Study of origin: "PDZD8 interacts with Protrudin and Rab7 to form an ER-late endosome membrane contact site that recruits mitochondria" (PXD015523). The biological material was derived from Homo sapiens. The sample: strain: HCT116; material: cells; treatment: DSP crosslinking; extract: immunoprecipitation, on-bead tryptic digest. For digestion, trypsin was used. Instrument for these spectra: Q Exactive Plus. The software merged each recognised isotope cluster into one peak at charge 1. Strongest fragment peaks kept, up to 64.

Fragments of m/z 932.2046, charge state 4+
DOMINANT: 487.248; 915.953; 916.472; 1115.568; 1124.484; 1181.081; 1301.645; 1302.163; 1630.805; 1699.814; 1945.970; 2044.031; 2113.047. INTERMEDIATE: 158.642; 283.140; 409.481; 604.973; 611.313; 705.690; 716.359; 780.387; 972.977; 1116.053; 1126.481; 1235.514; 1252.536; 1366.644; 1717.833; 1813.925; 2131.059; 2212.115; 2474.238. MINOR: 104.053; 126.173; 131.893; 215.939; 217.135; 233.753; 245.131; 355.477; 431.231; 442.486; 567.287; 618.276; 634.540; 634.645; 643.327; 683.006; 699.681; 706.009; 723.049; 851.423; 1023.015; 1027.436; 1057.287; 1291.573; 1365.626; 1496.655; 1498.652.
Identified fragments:
| m/z | ion |
|---|---|
| 104.053 | immonium M |
| 217.135 | ML-CO internal |
| 245.131 | ML internal |
| 431.231 | SVML internal |
| 487.248 | y4+ |
| 716.359 | b12++ |
| 780.387 | b14++ |
| 915.953 | b17++ |
| 972.977 | b18++ |
| 1027.436 | y8+ |
| 1115.568 | b21++ |
| 1124.484 | y9+ |
| 1181.081 | b22++ |
| 1235.514 | y10-NH3+ |
| 1252.536 | y10+ |
| 1301.645 | b24++ |
| 1365.626 | y11+ |
| 1496.655 | y12+ |
| 1630.805 | b15+ |
| 1699.814 | b16-H2O+ |
| 1717.833 | b16+ |
| 2044.031 | b19+ |
| 2113.047 | b20-H2O+ |
| 2131.059 | b20+ |
| 2212.115 | b21-H2O+ |
| 2474.238 | b23+ |
Sequences that fit:
#1 RYC(cam)VRPNSGIIDAGASINVSVMLQPFDYDPNEK 90%
Modifications: carbamidomethylation on C3; Molecular formula: C162H253N45O52S2; Mass error: -2.3 ppm; Share of listed intensity explained: 72%; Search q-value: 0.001; Precursor neutral mass: 3724.789 Da; Order taken from the database: R1-D12, A13-G14, F26-D29, P30-K33